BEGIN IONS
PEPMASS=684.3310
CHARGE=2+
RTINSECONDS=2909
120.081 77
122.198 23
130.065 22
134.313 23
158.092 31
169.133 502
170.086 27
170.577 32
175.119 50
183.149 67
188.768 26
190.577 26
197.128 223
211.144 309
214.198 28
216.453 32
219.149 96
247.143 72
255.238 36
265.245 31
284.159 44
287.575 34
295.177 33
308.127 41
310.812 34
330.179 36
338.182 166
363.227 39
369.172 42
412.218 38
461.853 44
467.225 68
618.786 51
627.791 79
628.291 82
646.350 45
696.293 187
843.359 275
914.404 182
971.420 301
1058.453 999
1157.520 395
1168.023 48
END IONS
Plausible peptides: {"IPVSGAFNDEYR": "99%"}
Error: -3.1 ppm | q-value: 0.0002 | Protein: CARDB domain-containing protein (THSYN_09635, A0A2K8UGR2) | Position in protein: 367-378 | Organism: Candidatus Thiodictyon | Neutral mass: 1366.647 Da | Stretches of unproven order: N8-D9
Assigned peaks: 1058.453 -> y9; 169.133 -> int(PV-CO); 1157.520 -> y10; 211.144 -> b2; 971.420 -> y8; 843.359 -> y6; 197.128 -> int(PV); 696.293 -> y5; 914.404 -> y7; 338.182 -> y2; 628.291 -> y11(2+) isotope; 627.791 -> y11(2+); 120.081 -> F immonium; 467.225 -> y3; 183.149 -> a2; 618.786 -> y11-H2O(2+); 175.119 -> y1; 284.159 -> int(PVS); 412.218 -> int(PVSGA); 158.092 -> y1-NH3

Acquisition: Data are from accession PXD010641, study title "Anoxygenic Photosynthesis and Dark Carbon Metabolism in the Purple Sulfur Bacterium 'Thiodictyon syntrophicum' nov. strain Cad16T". The sample material stems from Candidatus Thiodictyon syntrophicum str. Cad16. Enzyme: trypsin. How were the spectra acquired? On Q Exactive, using HCD.